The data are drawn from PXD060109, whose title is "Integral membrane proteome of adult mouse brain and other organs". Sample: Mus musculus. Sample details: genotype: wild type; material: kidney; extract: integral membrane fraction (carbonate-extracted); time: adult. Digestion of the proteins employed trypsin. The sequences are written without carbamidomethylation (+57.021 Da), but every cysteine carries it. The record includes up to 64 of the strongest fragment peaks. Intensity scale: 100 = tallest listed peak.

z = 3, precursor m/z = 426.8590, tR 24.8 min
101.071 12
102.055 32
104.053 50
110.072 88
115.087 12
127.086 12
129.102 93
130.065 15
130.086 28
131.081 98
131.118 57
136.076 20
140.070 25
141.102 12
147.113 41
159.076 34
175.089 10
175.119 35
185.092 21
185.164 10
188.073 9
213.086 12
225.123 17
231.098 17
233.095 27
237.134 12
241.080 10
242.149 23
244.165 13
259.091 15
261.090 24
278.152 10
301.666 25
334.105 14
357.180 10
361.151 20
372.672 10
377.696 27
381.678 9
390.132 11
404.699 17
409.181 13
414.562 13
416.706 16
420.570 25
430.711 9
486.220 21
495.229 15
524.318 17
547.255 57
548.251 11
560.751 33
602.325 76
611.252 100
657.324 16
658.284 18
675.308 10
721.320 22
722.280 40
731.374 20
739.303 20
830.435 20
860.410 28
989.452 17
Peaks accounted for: 102.055: immonium E, 104.053: immonium M, 129.102: y1-H2O, 130.086: y1-NH3, 131.081: a2, 147.113: y1, 159.076: b2, 301.666: y5²⁺, 357.180: y6-H2O²⁺, 390.132: internal MEE, 430.711: y7²⁺, 486.220: y8-H2O²⁺, 495.229: y8²⁺, 560.751: y9²⁺, 602.325: y5, 731.374: y6, 860.410: y7, 989.452: y8
Putative peptide: SAMEEEPSRDK
How sure: 99%
Mass error: -0.5 ppm
Intensity explained: 39%
Bonds covered: 6 of 10
Protein: Solute carrier family 22 member 12 (Slc22a12, Q8CFZ5)
Position in protein: 322-332
Protein's organism: Mus musculus